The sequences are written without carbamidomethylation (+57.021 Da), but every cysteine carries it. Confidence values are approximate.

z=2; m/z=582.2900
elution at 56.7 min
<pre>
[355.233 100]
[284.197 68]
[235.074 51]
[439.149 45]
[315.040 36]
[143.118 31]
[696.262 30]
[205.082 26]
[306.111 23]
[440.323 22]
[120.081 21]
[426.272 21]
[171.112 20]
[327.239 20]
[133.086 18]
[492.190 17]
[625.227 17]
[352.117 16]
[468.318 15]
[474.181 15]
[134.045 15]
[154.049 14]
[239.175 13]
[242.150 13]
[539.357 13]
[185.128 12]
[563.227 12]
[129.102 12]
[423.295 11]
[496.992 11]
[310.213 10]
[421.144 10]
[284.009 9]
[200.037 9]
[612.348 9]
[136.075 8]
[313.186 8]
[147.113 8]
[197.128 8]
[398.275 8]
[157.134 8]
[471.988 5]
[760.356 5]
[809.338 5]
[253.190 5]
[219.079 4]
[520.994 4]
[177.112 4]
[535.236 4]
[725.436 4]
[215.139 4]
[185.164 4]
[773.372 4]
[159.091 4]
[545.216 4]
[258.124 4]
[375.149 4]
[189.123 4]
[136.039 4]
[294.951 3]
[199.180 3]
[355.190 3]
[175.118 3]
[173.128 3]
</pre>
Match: GILAIAWSM[Oxidation]AD (secure, 99%)
Modifications: oxidation on M9
Chemical formula: C52H82N12O16S
Matched intensity: 61%
Bond coverage: 9 of 10
Protein match: Protein transport protein Sec31A (SEC31A, O94979)
Protein positions: 262-272
Measured neutral mass: 1162.565 Da
Fragment ions: {"y1": 134.045, "a2": 143.118, "LA-28 internal": 157.134, "imm(W)": 159.091, "b2": 171.112, "LA internal": 185.128, "y2": 205.082, "M[Oxidation]A internal": 219.079, "SM[Oxidation] internal": 235.074, "AW internal": 258.124, "b3": 284.197, "SM[Oxidation]A internal": 306.111, "a4": 327.239, "y3": 352.117, "b4": 355.233, "y4-64": 375.149, "y4": 439.149, "a5": 440.323, "b5": 468.318, "AWSM[Oxidation] internal": 492.190, "b6": 539.357, "y5": 625.227, "y6": 696.262, "b7": 725.436}

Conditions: The sample under study is from Homo sapiens. MS2 fragmentation method: HCD.